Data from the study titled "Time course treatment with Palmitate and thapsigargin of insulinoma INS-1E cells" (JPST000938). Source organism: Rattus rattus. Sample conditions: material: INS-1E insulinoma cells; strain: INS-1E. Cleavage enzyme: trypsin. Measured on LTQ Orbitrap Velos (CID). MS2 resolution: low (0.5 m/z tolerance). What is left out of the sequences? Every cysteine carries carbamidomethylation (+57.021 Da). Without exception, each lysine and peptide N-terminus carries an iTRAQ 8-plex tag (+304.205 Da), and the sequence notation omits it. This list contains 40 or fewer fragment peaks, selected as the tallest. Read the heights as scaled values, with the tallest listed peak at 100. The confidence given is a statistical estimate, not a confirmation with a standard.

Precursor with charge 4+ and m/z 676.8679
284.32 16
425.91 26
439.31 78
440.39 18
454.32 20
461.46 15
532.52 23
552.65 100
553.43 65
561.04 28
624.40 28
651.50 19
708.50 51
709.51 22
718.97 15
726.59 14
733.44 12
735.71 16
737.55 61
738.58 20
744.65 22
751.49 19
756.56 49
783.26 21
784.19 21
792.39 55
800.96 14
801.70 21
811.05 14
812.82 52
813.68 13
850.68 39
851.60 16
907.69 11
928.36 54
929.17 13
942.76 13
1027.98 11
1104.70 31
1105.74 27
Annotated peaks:
y3: 439.31
y5: 651.50
y6: 708.50
y10: 1104.70
y15 2+: 812.82
y18 2+: 928.36
b2: 461.46
b3: 624.40
b4: 737.55
b5: 850.68
b5 2+: 425.91
b6: 907.69
b6 2+: 454.32
b12 2+: 744.65
b13 2+: 800.96
b16 2+: 942.76
b18 2+: 1027.98
b12-H2O 2+: 735.71
y3 13C: 440.39
y6 13C: 709.51
b4 13C: 738.58
b5 13C: 851.60
y10 13C: 1105.74
What it could be:
1. GVYIIGSSGFDSIPADLGVLYTR | high, 99%
Elemental formula: C117[13C]7H194N29[15N]O37; Monoisotopic mass: 2703.4426 Da; Precursor mass error: -0.1 ppm; Intensity explained: 57%; Cleavages seen: 12 of 22; Protein: Saccharopine dehydrogenase-like oxidoreductase (Sccpdh, Q6AY30); Neutral mass: 2703.442 Da; Order taken from the database: G1-V2, G9-S12, P14-D16, V19-L20, Y21-R23